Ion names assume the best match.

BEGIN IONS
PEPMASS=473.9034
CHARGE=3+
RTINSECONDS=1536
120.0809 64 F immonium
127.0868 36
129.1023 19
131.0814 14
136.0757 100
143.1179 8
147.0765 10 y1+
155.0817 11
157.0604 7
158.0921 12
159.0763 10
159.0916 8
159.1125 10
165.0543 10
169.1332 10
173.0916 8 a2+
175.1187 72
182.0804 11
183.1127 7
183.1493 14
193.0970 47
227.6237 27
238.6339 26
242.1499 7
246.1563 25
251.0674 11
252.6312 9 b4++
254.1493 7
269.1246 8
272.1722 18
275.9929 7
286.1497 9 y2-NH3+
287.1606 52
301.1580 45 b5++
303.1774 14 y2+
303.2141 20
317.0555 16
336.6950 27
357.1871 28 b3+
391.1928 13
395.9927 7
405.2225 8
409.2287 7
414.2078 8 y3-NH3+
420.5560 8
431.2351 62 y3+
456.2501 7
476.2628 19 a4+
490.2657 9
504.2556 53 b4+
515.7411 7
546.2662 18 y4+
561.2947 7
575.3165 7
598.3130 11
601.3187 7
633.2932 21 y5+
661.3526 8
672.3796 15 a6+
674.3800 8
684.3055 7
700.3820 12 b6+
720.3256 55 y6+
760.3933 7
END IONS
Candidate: AERFPVSSDQRQ - 99%
Modified residues: none; Calculated mass: 1418.6902 Da; Intensity explained: 36%; Bonds covered: 9 of 11; Taxon: Salpingoeca rosetta

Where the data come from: The protease used was trypsin.